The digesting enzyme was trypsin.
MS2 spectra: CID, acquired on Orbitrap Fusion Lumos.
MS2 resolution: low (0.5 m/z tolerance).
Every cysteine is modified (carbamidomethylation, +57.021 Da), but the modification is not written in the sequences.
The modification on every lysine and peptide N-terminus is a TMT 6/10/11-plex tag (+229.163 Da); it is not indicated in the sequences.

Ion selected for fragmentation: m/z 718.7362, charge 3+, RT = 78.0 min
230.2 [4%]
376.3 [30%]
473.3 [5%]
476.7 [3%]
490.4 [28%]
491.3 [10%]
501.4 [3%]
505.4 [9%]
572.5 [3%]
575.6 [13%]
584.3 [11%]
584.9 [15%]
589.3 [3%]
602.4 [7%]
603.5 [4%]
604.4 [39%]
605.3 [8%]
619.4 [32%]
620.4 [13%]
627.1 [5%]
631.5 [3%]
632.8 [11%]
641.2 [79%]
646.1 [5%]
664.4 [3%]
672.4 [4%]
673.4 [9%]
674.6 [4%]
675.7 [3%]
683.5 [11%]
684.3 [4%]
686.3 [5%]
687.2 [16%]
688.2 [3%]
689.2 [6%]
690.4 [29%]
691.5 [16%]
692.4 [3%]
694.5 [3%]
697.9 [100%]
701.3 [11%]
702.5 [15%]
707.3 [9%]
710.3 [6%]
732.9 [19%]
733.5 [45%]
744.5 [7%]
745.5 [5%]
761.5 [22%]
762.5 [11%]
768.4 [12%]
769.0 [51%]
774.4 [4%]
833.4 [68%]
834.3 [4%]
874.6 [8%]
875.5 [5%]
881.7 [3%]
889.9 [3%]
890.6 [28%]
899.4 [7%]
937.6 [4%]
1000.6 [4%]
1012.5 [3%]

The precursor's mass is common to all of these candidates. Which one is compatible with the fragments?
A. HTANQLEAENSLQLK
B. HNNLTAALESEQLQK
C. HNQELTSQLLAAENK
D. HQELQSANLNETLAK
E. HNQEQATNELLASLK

C. The number of matched b and y ions is 5 for A, 9 for B, 14 for C, 3 for D and 7 for E.

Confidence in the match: 0.99
Ions assigned: {"376.3": "y_1", "473.3": "y_2-NH3", "490.4": "y_2", "491.3": "y_2 isotope", "575.6": "b_8-H2O++", "584.3": "b_8++", "619.4": "y_3", "620.4": "y_3 isotope", "641.2": "b_9++", "672.4": "y_4-H2O", "673.4": "y_4-NH3", "674.6": "y_4-NH3 isotope", "690.4": "y_4", "691.5": "y_4 isotope", "697.9": "b_10++", "732.9": "b_11++", "744.5": "y_5-NH3", "761.5": "y_5", "762.5": "y_5 isotope", "768.4": "b_12++", "833.4": "b_13++ or b_5-H2O", "874.6": "y_6", "875.5": "y_6 isotope"}